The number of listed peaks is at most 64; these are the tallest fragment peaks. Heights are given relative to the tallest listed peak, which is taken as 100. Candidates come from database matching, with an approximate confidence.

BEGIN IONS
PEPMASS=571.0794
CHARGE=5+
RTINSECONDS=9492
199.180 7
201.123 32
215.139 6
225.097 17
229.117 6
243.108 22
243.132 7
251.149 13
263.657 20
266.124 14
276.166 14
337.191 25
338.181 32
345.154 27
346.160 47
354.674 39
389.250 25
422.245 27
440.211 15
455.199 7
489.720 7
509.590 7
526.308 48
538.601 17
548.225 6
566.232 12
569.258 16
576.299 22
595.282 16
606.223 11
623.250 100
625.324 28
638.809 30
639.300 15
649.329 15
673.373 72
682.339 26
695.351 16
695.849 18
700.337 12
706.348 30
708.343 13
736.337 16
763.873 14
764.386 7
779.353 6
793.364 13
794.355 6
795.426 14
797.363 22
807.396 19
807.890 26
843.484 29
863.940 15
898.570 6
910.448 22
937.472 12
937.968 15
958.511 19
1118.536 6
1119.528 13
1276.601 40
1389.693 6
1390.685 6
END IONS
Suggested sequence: GAHN[Deamidated]GQGLGNAFLSHISAC[Carbamidomethyl]DGIFHLTR
Confidence in the match: high, 90%
Other possibilities: GAHNGQ[Deamidated]GLGNAFLSHISAC[Carbamidomethyl]DGIFHLTR - very low, 10%
Localization is not certain.
PTMs: deamidation on N4 and carbamidomethylation on C19
Precursor mass error: -0.5 ppm
Matched intensity: 69%
Bond coverage: 19 of 26
Source protein: Obg-like ATPase 1 (OLA1, Q9NTK5)
Labelled peaks for the leading candidate:
* 276.166 = y2
* 389.250 = y3
* 526.308 = y4
* 263.657 = y4 2+
* 673.373 = y5
* 337.191 = y5 2+
* 843.484 = y7
* 422.245 = y7 2+
* 958.511 = y8
* 1118.536 = y9
* 595.282 = y10 2+
* 1276.601 = y11
* 638.809 = y11 2+
* 1389.693 = y12
* 695.351 = y12 2+
* 763.873 = y13 2+
* 509.590 = y13 3+
* 807.396 = y14 2+
* 538.601 = y14 3+
* 863.940 = y15 2+
* 576.299 = y15 3+
* 937.472 = y16 2+
* 625.324 = y16 3+
* 266.124 = b3
* 566.232 = b6
* 623.250 = b7
* 736.337 = b8
* 793.364 = b9
* 489.720 = b11 2+
* 548.225 = b6-H2O
* 606.223 = b7-NH3
* 708.343 = a8
* 201.123 = int. LS
* 215.139 = int. LT
* 225.097 = int. SH
* 243.108 = int. GQG
* 251.149 = int. HI
* 338.181 = int. LSH
* 695.849 = y12 2+ M+1
* 937.968 = y16 2+ M+1
* 1390.685 = y12 M+1

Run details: The sample material stems from Homo sapiens. Conditions of this sample: strain: K562; treatment: none (nuclear proteome); extract: nuclear extract, FASP digest; method: label-free, SAX fractionation; fraction: SAX pH 3. Enzyme used for proteolysis: trypsin. Note that fragmentation was by HCD.